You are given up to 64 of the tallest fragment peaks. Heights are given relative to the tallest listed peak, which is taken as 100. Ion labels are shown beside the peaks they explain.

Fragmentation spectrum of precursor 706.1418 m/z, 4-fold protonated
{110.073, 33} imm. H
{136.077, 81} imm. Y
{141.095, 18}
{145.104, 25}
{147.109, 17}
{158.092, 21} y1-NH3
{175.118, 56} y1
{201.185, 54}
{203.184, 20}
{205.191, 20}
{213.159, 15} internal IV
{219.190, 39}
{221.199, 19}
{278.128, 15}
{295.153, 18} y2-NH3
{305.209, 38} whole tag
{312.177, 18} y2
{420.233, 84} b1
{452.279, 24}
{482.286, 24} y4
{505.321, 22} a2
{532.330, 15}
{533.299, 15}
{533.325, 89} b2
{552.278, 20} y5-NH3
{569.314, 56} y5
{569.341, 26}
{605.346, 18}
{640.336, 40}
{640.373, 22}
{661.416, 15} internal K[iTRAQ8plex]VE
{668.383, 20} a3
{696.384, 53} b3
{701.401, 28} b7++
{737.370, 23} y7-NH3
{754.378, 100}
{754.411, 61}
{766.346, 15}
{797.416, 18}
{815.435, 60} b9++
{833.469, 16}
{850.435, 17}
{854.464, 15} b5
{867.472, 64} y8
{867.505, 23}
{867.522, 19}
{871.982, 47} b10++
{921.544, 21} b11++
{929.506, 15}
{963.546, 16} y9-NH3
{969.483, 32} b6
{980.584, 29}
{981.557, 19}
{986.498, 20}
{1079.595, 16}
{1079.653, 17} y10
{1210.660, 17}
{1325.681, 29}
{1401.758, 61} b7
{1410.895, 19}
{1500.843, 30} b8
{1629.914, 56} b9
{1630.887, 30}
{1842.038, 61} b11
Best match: [iTRAQ8plex]-DIYTGDK[iTRAQ8plex]VEIVILNASGIHR
Probability: 99%
Theoretical neutral mass: 2820.5959 Da
Mass error: -20.5 ppm
Share of listed intensity explained: 58%
Bond coverage: 15 of 19
Protein: Proteasome subunit beta (Ahy_A02g006243, A0A445E9A2)
Position in protein: 196-215
Precursor neutral mass: 2820.538 Da
Stretches of unproven order: T4-G5, L13-A15, G17-I18

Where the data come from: organism=Arachis hypogaea. Sample details: run type: fraction series; material: shell; extract: high-pH reversed-phase peptide fraction; itraq channels: mixed treatment conditions. Digestion enzyme: trypsin. Spectrometer: TripleTOF 5600.